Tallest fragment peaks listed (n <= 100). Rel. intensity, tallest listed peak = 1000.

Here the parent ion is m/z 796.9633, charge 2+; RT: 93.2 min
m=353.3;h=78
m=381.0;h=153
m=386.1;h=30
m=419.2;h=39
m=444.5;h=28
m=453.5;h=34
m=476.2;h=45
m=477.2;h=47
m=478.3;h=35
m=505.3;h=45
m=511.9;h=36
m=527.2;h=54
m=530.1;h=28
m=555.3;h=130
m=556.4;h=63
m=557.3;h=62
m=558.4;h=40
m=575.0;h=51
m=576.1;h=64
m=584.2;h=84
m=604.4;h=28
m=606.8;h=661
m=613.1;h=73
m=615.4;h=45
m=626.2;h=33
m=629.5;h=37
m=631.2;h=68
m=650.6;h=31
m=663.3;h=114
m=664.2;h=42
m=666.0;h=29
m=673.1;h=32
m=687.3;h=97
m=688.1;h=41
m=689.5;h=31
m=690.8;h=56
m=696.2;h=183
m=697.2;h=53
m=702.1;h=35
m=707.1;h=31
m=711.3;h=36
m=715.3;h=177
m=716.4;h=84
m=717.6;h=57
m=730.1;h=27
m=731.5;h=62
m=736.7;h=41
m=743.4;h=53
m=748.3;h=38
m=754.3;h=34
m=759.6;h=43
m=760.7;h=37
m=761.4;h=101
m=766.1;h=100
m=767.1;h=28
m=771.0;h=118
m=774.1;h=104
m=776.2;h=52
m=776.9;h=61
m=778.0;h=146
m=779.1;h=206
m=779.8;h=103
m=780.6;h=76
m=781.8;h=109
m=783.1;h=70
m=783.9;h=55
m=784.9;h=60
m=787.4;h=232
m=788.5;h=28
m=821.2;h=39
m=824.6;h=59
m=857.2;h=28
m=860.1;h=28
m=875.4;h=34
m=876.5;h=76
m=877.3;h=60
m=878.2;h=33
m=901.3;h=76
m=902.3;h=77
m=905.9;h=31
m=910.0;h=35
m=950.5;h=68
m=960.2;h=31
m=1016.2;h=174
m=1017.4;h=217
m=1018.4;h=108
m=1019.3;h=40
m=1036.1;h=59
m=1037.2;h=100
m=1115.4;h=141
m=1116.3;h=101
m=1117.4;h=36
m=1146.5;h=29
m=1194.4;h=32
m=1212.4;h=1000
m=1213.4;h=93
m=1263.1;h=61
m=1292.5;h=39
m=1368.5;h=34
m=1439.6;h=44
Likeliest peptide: no reliable match

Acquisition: The sample is from Mus musculus. The sample: strain: TtT/GF; material: cultured cells; silac mix: vehicle (light) and SB431542 TGFβ receptor I inhibitor (heavy); fraction: fraction 10. The proteins were cleaved with trypsin. Which instrument? LTQ Orbitrap. Fragment m/z values are accurate only to about 0.5.